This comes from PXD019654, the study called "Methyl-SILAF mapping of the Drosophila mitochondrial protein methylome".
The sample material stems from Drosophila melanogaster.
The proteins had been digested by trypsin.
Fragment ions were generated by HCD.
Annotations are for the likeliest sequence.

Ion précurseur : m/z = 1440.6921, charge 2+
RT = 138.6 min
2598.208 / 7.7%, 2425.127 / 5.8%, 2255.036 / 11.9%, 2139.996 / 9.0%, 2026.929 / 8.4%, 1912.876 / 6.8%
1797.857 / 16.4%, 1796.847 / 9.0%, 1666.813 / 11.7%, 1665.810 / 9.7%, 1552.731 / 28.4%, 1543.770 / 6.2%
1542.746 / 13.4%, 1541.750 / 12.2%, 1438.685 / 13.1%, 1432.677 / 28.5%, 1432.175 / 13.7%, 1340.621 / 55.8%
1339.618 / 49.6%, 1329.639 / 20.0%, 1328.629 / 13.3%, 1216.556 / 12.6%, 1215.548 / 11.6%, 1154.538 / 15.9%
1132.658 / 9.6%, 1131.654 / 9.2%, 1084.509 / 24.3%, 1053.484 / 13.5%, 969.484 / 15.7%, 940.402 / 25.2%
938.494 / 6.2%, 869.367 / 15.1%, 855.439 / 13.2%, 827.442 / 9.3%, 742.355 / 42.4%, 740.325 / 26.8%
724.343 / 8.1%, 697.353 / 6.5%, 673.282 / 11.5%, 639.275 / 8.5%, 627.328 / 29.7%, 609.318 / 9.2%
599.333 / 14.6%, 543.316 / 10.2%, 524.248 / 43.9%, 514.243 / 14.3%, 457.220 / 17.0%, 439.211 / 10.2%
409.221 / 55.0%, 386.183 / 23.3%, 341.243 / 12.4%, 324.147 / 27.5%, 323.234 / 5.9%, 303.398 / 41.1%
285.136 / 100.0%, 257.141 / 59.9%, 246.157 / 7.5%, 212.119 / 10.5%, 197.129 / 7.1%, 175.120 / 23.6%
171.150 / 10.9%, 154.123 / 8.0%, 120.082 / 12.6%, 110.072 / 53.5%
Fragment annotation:
175.120,y1
246.157,y2
409.221,y3
524.248,y4
639.275,y5
740.325,y6
869.367,y7
940.402,y8
1053.484,y9
1154.538,y10
1339.618,y12
1438.685,y13
1552.731,y14
1665.810,y15
1796.847,y16
285.136,b2
386.183,b3
457.220,b4
514.243,b5
627.328,b6
742.355,b7
855.439,b8
969.484,b9
1084.509,b10
1215.548,b11
1328.629,b12
1541.750,b14
439.211,b4-H2O
609.318,b6-H2O
724.343,b7-H2O
257.141,a2
599.333,a6
827.442,a8
1432.175,parent-NH3(2+)
110.072,H immonium
120.082,F immonium
1216.556,b11 M+1
1329.639,b12 M+1
1340.621,y12 M+1
1432.677,parent-NH3(2+) M+1
1542.746,b14 M+1
1666.813,y15 M+1
1797.857,y16 M+1
Proposed sequence: HFTAGIDLNDMINVGQTLAETDDYAR
ID confidence: very likely
Modifications: none | Elemental formula: C123H190N34O44S | Calculated mass: 2879.3396 Da | Precursor mass error: +10.4 ppm | Explained intensity: 81% | Bonds covered: 23 of 25 | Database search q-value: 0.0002 | Taxon: Drosophila melanogaster